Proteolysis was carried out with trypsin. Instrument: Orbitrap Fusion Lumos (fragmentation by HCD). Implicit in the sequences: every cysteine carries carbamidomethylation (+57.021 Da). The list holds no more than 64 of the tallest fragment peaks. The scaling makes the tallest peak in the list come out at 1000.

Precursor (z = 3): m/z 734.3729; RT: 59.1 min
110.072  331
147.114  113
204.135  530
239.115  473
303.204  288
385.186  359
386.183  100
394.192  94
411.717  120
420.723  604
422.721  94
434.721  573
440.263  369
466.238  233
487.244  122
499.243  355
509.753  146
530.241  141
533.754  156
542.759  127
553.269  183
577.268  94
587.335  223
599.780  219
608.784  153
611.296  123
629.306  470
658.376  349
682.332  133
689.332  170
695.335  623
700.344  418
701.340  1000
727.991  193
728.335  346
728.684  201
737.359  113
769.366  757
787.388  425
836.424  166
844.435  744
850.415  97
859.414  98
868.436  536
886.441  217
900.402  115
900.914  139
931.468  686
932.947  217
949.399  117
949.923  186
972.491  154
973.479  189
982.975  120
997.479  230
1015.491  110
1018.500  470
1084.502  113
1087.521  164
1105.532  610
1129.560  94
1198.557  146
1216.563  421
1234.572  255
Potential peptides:
1. SGISQGHTVYVVHDGFEGLAK (90%)
Formula: C98H149N27O31
Calculated monoisotopic mass: 2200.0913 Da
Error: +2.5 ppm
Share of listed intensity explained: 7%
Bond coverage: 4 of 20
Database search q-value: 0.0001
Residues whose order the peaks leave open: S1-I3, S4-V12, D14-A20
Interpreted peaks:
110.072  Imm-H
147.114  y1
487.244  y9(2+)
836.424  y8
850.415  b9-NH3
972.491  y18(2+)
973.479  y9